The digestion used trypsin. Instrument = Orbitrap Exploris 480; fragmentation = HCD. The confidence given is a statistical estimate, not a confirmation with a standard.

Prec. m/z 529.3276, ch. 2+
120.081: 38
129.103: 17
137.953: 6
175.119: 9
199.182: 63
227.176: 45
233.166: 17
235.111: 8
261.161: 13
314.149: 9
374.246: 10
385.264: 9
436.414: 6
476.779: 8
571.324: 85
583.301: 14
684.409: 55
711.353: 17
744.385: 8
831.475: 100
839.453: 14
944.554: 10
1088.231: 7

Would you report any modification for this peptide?
No reportable modification.

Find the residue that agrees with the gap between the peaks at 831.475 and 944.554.
Delta = 113.079; match: leucine or isoleucine (L/I) (residue mass 113.084).

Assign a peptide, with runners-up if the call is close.
#1 LLFLGEIPR | 99%

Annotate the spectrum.
- 120.081: Imm-F
- 175.119: y1
- 199.182: a2
- 227.176: b2
- 233.166: int LF-CO
- 261.161: int LF
- 374.246: b3
- 571.324: y5
- 684.409: y6
- 831.475: y7
- 944.554: y8

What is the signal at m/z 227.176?
At m/z 227.176: b2, corresponding to the first 2 residues (LL), charge 1+.

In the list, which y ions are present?
y1, y5, y6, y7 and y8.